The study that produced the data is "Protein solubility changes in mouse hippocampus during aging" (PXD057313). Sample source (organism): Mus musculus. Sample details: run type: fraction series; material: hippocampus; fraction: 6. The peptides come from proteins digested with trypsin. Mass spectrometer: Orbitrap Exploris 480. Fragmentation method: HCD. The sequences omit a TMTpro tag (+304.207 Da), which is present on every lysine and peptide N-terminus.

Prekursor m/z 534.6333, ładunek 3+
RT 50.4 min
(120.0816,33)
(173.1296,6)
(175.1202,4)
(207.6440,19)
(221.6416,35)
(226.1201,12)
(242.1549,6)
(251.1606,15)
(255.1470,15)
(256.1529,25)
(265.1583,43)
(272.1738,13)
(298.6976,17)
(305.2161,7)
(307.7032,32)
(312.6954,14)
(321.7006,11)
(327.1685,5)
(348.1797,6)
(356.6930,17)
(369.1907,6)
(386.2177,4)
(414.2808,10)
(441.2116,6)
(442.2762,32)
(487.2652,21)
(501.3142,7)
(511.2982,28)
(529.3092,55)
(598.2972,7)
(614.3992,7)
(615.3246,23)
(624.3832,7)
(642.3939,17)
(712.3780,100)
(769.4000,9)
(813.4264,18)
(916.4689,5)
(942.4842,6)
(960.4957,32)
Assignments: 175.1202 y1 +R, 272.1738 y2 +P, 386.2177 y3 +N, 487.2652 y4 +T, 615.3246 y5 +Q, 712.3780 y6 +P, 356.6930 y6(2+), 813.4264 y7 +T, 960.4957 y8 +F, 442.2762 b1 +H, 221.6416 b1(2+), 529.3092 b2 +S, 265.1583 b2(2+), 642.3939 b3 +I, 321.7006 b3(2+), 255.1470 y2-NH3, 369.1907 y3-NH3, 598.2972 y5-NH3, 348.1797 y6-NH3(2+), 942.4842 y8-H2O, 511.2982 b2-H2O, 256.1529 b2-H2O(2+), 624.3832 b3-H2O, 312.6954 b3-H2O(2+), 414.2808 a1, 501.3142 a2, 614.3992 a3, 226.1201 int. PQ, 327.1685 int. TPQ, 441.2116 int. PQTN, 120.0816 imm F, 305.2161 intact tag
Sequences that fit:
- HSIFTPQTNPR (very strong, 99%)
Modified residues: only the fixed ones
Molecular formula: C65[13C]7H113N19[15N]2O20
Calculated mass: 1600.8646 Da
Intensity explained: 85%
Cleavages seen: 10 of 10
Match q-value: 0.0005
Protein's organism: Mus musculus
Residues whose order the peaks leave open: none